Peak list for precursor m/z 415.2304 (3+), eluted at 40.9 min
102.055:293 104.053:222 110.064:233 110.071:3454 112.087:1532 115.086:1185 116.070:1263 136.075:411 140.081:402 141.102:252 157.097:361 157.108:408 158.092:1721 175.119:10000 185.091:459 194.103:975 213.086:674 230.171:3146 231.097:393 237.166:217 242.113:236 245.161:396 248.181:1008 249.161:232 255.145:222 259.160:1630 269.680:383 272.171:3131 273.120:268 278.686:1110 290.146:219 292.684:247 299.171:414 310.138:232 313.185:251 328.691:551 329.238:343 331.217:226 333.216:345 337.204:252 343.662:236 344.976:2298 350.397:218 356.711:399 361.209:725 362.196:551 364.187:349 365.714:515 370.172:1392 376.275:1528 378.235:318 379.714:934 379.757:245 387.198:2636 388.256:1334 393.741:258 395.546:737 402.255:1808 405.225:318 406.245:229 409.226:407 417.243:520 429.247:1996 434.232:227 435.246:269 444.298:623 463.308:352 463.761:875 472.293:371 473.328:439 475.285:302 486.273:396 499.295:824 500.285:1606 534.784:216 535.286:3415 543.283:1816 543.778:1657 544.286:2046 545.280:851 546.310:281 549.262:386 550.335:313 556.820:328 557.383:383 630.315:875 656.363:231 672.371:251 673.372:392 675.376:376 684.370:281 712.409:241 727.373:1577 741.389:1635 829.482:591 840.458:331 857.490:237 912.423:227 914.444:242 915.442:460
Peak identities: 175.119 y1, 290.146 y2, 387.198 y3, 194.103 y3++, 331.217 b1, 402.255 b2, 857.490 b6, 157.108 y1-H2O, 158.092 y1-NH3, 273.120 y2-NH3, 370.172 y3-NH3, 840.458 b6-NH3, 409.226 prec-H2O+++, 102.055 immonium E, 112.087 immonium R-NH3, 230.171 cleaved tag
Hits:
1. (+229.16)-TALENVPDR, strong, 90%
Modifications: a TMT 6/10/11-plex tag on the N-terminus
Theoretical neutral mass: 1242.6771 Da
Precursor mass error: -6.2 ppm
Backbone bonds with an ion: 5 of 8
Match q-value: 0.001
Organism: Bos taurus

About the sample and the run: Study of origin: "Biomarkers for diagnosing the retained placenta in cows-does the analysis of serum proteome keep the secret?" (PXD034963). Organism of origin: Bos taurus. The digest was prepared with trypsin. Acquisition instrument: Q Exactive.